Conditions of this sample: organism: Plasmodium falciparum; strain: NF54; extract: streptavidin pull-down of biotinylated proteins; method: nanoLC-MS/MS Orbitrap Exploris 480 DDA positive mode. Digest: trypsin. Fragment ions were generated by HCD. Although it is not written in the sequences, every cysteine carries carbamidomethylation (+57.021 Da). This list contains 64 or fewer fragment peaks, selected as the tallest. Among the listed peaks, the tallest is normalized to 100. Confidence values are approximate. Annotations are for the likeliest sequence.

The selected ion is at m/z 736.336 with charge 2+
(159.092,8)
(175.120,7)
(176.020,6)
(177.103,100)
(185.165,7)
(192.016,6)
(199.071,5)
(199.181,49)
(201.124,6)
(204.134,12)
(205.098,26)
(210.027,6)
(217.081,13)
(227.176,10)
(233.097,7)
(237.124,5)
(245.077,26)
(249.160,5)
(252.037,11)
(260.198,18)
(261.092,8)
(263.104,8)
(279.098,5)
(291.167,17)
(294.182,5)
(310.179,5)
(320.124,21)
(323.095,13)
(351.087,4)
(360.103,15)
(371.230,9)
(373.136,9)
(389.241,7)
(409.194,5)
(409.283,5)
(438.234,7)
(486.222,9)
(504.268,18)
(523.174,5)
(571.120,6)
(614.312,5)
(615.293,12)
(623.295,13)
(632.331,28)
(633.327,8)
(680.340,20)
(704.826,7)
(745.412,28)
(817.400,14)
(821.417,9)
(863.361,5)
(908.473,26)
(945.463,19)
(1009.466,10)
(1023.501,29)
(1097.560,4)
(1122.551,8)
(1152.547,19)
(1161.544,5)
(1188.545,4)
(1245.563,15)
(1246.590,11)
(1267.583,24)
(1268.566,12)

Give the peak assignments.
y2 +IK (260.198), y3 +E (389.241), y4 +D (504.268), y5 +Q (632.331), y6 +I (745.412), y7 +Y (908.473), y8 +D (1023.501), y9 +E (1152.547), y10 +D (1267.583), b2 +GF (205.098), b3 +D (320.124), y3-H2O (371.230), y5-H2O (614.312), a2 (177.103), DE-CO internal (217.081), DE internal (245.077), FD internal (263.104), DY internal (279.098), DED internal (360.103), QDE internal (373.136), IQDE internal (486.222)

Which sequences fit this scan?
GFDEDYIQDEIK
Reliability: 0.99
Also possible: none close